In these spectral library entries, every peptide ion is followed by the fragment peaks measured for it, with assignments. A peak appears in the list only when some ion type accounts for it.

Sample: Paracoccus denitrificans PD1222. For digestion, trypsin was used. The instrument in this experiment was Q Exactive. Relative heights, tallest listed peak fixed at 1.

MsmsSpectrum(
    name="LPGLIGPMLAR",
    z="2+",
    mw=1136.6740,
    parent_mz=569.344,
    mass_to_charge=[86.097,268.166,644.360,757.442,155.082,175.119,927.539,353.255,587.337,143.118,104.054,512.802,211.144,185.129,171.114,183.150,381.252,112.087,127.087],
    rel_int=[1.00,0.25,0.24,0.17,0.15,0.14,0.10,0.09,0.08,0.07,0.07,0.04,0.04,0.03,0.03,0.03,0.03,0.02,0.02],
    annotation=["Imm-L/I","b3","y6","y7","int. PG","y1","y9","a4","y5","int. GL-CO","Imm-M","y10(2+)","b2","int. LA","int. GL","a2","b4","Imm-R-NH3","int. PG-CO"]
)
How sure: 99%

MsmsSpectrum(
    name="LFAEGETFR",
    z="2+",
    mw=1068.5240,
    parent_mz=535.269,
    mass_to_charge=[86.097,120.081,233.165,809.379,261.160,609.300,738.342,175.119,956.451,423.235,201.087,191.118,219.113,173.092,332.195,102.056,84.045,158.092,112.088,322.189,720.336,305.161,791.363,552.281],
    rel_int=[1.00,0.75,0.74,0.65,0.27,0.26,0.18,0.14,0.13,0.06,0.06,0.06,0.05,0.05,0.04,0.03,0.02,0.01,0.01,0.01,0.01,0.01,0.01,0.01],
    annotation=["Imm-L/I","Imm-F","a2","y7","b2","y5","y6","y1","y8","y3","int. AE","int. FA-CO","int. FA","int. AE-CO","b3","Imm-E","Imm-E-H2O","y1-NH3","Imm-R-NH3","y2","y6-H2O","y2-NH3","y7-H2O","y4"]
)
How sure: 99%

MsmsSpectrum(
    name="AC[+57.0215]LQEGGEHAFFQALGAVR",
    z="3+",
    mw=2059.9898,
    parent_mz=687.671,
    mass_to_charge=[232.075,850.417,915.469,1008.563,1079.602,861.496,402.246,204.081,586.368,794.897,730.377,714.426,175.119,246.128,515.331,849.922,608.834,858.926,785.892,345.160,1216.662,242.150,274.122,209.104,402.183,258.109,381.152,906.957,345.223,274.187,1459.753,1588.789,257.161,483.191,702.374,701.867],
    rel_int=[1.00,0.54,0.43,0.41,0.35,0.34,0.32,0.30,0.28,0.27,0.25,0.25,0.22,0.21,0.20,0.20,0.17,0.14,0.14,0.13,0.12,0.12,0.07,0.06,0.06,0.06,0.05,0.04,0.04,0.04,0.04,0.04,0.03,0.03,0.03,0.03],
    annotation=["b2","y16-NH3(2+)","y17(2+)","y9","y10","y8","y4","a2","y6","y15(2+)","y14(2+)","y7","y1","int. C[+57.0215]L-CO","y5","y16-H2O(2+)","y11(2+)","y16(2+)","y15-H2O(2+)","b3","y11","int. LQ","int. C[+57.0215]L","int. HA","int. C[+57.0215]LQ","int. QE","int. GGEH","y17-NH3(2+)","y3","y2","y14","y15","y2-NH3","b9-NH3(2+)","y13(2+) 13C","y13(2+)"]
)
How sure: 99%

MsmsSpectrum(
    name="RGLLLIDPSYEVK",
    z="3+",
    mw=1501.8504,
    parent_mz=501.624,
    mass_to_charge=[553.383,440.300,722.371,147.113,129.102,525.388,136.076,477.195,375.224,130.086,837.398,781.494,246.181,361.692,625.322,412.303,638.470,538.289,666.473],
    rel_int=[1.00,0.45,0.44,0.40,0.39,0.29,0.26,0.25,0.25,0.21,0.19,0.19,0.18,0.16,0.08,0.08,0.06,0.05,0.05],
    annotation=["b5","b4","y6","y1","y1-H2O","a5","Imm-Y","int. PSYE","y3","y1-NH3","y7","b7","y2","y6(2+)","y5","a4","a6","y4","b6"]
)
How sure: 99%